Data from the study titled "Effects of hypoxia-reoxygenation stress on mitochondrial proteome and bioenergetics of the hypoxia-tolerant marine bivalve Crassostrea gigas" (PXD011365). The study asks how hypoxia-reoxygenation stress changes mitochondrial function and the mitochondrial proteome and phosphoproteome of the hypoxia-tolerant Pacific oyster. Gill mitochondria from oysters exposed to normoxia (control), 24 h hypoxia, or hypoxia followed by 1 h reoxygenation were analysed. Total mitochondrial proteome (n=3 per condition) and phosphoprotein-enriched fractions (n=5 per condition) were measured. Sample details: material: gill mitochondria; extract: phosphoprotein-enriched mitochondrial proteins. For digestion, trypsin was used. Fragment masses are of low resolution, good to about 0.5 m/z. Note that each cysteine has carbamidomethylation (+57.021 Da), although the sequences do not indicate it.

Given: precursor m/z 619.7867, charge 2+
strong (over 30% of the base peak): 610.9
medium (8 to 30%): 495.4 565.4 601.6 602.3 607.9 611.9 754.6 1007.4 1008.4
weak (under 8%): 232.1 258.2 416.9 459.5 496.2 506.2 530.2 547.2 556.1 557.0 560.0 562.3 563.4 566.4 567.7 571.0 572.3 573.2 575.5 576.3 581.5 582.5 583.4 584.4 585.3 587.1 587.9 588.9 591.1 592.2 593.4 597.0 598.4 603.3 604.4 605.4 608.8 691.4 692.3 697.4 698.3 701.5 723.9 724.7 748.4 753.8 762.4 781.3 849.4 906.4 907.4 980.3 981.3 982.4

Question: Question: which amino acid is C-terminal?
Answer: It is lysine (K).

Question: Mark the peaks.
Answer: b2 = 232.1, y10-H2O++ = 495.4, b6-H2O = 530.2, y5 = 562.3, p-H2O++ = 610.9, y6 = 691.4, y6 isotope = 692.3, y7 = 762.4, y8 = 849.4, y9 = 906.4, y9 isotope = 907.4, y10 = 1007.4, y10 isotope = 1008.4

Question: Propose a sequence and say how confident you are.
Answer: ACTGSAENSLTK
Match probability: 99%
Other candidates: none

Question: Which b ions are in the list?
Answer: b2.